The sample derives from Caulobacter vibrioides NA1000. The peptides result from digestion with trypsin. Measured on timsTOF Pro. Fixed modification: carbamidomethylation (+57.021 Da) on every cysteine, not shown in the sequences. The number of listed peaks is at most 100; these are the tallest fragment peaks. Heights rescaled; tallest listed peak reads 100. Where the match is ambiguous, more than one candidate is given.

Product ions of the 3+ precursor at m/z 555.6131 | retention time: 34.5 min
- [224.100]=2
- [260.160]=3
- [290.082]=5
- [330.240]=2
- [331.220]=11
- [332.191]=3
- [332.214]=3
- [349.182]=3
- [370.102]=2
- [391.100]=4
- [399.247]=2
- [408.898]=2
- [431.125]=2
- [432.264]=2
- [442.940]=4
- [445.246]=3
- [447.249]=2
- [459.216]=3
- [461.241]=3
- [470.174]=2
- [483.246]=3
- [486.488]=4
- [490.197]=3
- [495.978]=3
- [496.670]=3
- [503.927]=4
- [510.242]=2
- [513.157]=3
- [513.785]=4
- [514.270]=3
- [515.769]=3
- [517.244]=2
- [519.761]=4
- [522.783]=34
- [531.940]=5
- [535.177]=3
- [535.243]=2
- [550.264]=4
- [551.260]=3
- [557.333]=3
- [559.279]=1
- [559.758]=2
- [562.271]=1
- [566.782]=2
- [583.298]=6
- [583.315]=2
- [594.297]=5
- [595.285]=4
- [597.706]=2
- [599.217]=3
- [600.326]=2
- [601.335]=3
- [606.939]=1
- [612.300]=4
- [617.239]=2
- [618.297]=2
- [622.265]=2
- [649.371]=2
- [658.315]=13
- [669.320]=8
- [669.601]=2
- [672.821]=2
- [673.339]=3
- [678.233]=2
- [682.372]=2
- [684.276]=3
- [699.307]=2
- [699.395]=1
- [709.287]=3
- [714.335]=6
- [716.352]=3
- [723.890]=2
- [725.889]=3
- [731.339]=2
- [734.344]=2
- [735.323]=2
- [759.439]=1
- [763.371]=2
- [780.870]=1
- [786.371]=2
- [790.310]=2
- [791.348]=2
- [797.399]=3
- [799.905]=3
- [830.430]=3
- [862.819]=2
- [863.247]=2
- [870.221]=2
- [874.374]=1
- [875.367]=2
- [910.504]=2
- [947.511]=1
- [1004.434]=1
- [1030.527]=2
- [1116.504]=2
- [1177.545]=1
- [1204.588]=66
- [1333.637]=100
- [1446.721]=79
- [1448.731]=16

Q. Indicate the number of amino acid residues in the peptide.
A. 14 residues.

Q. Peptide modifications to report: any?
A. Negative.

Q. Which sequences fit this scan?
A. AFIECPTFVGPDRR [very high]

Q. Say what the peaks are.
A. 290.082 -> EC internal, 331.220 -> y2, 445.246 -> PTFV internal, 461.241 -> b4, 513.785 -> y9-H2O++, 514.270 -> y9-NH3++, 522.783 -> y9++, 583.298 -> y5-NH3, 600.326 -> y5, 658.315 -> y11-H2O++, 682.372 -> y6-NH3, 699.395 -> y6, 797.399 -> y13++, 947.511 -> y8, 1204.588 -> y10, 1333.637 -> y11, 1446.721 -> y12

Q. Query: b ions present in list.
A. b4.

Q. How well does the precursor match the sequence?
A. Error in ppm: +2.0 (calculated m/z 555.6120).